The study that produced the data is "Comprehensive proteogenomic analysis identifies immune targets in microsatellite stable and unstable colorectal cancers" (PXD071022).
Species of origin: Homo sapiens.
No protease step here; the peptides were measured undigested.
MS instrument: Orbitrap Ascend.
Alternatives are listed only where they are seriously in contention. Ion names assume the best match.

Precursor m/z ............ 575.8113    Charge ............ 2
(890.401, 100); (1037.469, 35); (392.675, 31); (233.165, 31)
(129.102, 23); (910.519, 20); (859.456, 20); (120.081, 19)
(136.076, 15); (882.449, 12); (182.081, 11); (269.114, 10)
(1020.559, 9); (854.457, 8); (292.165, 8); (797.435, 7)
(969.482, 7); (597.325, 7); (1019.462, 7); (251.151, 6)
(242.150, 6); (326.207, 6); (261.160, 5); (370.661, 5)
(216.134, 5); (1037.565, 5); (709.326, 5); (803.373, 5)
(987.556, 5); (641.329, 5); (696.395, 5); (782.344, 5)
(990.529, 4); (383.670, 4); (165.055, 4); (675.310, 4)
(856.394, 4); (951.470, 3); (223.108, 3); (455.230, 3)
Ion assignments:
y5 597.325
y6 +V 696.395
y7 +Y 859.456
y8 +K 987.556
b2 +YK 292.165
b3 +Y 455.230
b5 +VS 641.329
imm. Y 136.076
ID: YKYVSKYSL (prob. 0.90)
Modifications: none
Molecular formula: C56H83N11O15
Theoretical neutral mass: 1149.6070 Da
Error: +0.9 ppm
Explained intensity: 14%
Bonds covered: 5 of 8
From protein: Protein S100-A16 (S100A16, Q96FQ6)
Location: 20-28
Taxon: Homo sapiens